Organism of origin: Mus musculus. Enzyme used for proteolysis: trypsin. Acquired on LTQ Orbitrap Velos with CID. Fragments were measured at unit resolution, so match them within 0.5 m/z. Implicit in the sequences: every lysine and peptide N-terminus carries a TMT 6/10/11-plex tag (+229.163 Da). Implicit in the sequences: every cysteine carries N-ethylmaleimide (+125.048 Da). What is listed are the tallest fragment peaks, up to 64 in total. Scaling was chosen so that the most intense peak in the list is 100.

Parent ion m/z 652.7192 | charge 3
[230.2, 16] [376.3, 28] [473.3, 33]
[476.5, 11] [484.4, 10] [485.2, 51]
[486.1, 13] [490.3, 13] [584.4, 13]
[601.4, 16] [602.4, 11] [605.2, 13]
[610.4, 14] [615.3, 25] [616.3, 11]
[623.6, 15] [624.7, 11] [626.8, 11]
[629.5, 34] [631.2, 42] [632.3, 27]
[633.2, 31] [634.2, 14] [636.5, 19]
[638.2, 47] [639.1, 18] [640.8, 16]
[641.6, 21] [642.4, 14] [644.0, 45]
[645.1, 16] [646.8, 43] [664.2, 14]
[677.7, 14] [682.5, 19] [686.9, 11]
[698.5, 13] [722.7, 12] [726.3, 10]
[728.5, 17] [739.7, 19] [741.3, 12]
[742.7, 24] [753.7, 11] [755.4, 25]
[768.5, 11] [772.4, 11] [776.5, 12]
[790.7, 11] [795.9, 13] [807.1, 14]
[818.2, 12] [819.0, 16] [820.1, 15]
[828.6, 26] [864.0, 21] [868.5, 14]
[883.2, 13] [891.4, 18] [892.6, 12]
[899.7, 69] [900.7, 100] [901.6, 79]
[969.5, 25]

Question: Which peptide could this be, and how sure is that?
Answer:
1. ACLILTTQREPK (prob. 0.99)

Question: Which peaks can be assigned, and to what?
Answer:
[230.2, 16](?) [376.3, 28](y1) [473.3, 33](y2)
[476.5, 11](?) [484.4, 10](?) [485.2, 51](b6(2+))
[486.1, 13](?) [490.3, 13](?) [584.4, 13](?)
[601.4, 16](y8(2+)) [602.4, 11](?) [605.2, 13](?)
[610.4, 14](?) [615.3, 25](?) [616.3, 11](?)
[623.6, 15](?) [624.7, 11](?) [626.8, 11](?)
[629.5, 34](?) [631.2, 42](?) [632.3, 27](?)
[633.2, 31](?) [634.2, 14](?) [636.5, 19](?)
[638.2, 47](?) [639.1, 18](?) [640.8, 16](?)
[641.6, 21](?) [642.4, 14](?) [644.0, 45](?)
[645.1, 16](?) [646.8, 43](prec-18(3+)) [664.2, 14](?)
[677.7, 14](?) [682.5, 19](?) [686.9, 11](?)
[698.5, 13](?) [722.7, 12](?) [726.3, 10](?)
[728.5, 17](?) [739.7, 19](?) [741.3, 12](?)
[742.7, 24](b10(2+)) [753.7, 11](?) [755.4, 25](b4)
[768.5, 11](?) [772.4, 11](?) [776.5, 12](?)
[790.7, 11](?) [795.9, 13](?) [807.1, 14](?)
[818.2, 12](?) [819.0, 16](?) [820.1, 15](?)
[828.6, 26](y11(2+)) [864.0, 21](?) [868.5, 14](b5)
[883.2, 13](?) [891.4, 18](?) [892.6, 12](?)
[899.7, 69](?) [900.7, 100](?) [901.6, 79](?)
[969.5, 25](b6)

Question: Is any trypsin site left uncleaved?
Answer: 1; cleavage was missed after R9.

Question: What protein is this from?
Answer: Serine/threonine-protein kinase mTOR (Mtor, Q9JLN9), residues 215 to 226.

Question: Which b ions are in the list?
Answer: b4, b5, b6 and b10.